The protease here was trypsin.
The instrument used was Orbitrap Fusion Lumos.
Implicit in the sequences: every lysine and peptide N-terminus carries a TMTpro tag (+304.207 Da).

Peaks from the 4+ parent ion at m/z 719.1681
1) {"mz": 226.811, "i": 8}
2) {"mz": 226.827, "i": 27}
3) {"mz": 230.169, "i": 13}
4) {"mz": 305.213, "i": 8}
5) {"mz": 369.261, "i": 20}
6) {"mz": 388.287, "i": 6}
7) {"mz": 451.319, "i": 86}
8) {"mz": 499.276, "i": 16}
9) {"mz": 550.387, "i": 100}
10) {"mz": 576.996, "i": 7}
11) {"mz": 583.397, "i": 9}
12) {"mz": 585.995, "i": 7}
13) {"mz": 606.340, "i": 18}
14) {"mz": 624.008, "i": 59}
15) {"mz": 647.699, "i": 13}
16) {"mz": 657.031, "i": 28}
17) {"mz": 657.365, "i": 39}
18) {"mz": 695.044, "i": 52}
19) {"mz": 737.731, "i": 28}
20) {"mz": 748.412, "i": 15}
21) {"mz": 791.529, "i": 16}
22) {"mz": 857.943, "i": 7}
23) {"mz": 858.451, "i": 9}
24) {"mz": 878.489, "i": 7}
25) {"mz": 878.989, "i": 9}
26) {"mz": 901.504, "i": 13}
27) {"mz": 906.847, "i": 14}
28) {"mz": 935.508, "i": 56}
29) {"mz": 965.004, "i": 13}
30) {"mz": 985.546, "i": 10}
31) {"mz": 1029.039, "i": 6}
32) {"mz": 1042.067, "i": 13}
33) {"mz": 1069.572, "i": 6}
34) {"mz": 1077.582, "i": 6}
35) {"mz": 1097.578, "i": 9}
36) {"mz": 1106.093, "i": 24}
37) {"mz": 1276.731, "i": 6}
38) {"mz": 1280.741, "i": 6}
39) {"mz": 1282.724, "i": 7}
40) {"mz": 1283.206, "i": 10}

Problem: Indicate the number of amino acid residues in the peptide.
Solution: 18 amino acid residues.

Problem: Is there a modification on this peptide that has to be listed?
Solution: Negative.

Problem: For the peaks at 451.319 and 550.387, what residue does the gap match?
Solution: The match is valine (V): gap 99.068, residue mass 99.068.

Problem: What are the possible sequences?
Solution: KPGMDRSDLFNVNAGIVK (almost certain)

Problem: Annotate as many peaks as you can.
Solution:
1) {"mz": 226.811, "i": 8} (unknown)
2) {"mz": 226.827, "i": 27} (unknown)
3) {"mz": 230.169, "i": 13} (unknown)
4) {"mz": 305.213, "i": 8} (tag ion)
5) {"mz": 369.261, "i": 20} (b1++)
6) {"mz": 388.287, "i": 6} (unknown)
7) {"mz": 451.319, "i": 86} (y1+)
8) {"mz": 499.276, "i": 16} (b8+++)
9) {"mz": 550.387, "i": 100} (y2+)
10) {"mz": 576.996, "i": 7} (unknown)
11) {"mz": 583.397, "i": 9} (unknown)
12) {"mz": 585.995, "i": 7} (b10+++)
13) {"mz": 606.340, "i": 18} (unknown)
14) {"mz": 624.008, "i": 59} (b11+++)
15) {"mz": 647.699, "i": 13} (unknown)
16) {"mz": 657.031, "i": 28} (b12+++)
17) {"mz": 657.365, "i": 39} (b12+++ isotope)
18) {"mz": 695.044, "i": 52} (b13+++)
19) {"mz": 737.731, "i": 28} (b15+++)
20) {"mz": 748.412, "i": 15} (b8++)
21) {"mz": 791.529, "i": 16} (y5+)
22) {"mz": 857.943, "i": 7} (unknown)
23) {"mz": 858.451, "i": 9} (unknown)
24) {"mz": 878.489, "i": 7} (b10++)
25) {"mz": 878.989, "i": 9} (b10++ isotope)
26) {"mz": 901.504, "i": 13} (unknown)
27) {"mz": 906.847, "i": 14} (unknown)
28) {"mz": 935.508, "i": 56} (b11++)
29) {"mz": 965.004, "i": 13} (unknown)
30) {"mz": 985.546, "i": 10} (unknown)
31) {"mz": 1029.039, "i": 6} (unknown)
32) {"mz": 1042.067, "i": 13} (b13++)
33) {"mz": 1069.572, "i": 6} (unknown)
34) {"mz": 1077.582, "i": 6} (b14++)
35) {"mz": 1097.578, "i": 9} (b15-NH3++)
36) {"mz": 1106.093, "i": 24} (b15++)
37) {"mz": 1276.731, "i": 6} (b6-NH3+)
38) {"mz": 1280.741, "i": 6} (unknown)
39) {"mz": 1282.724, "i": 7} (unknown)
40) {"mz": 1283.206, "i": 10} (unknown)

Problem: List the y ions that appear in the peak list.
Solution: y1, y2 and y5.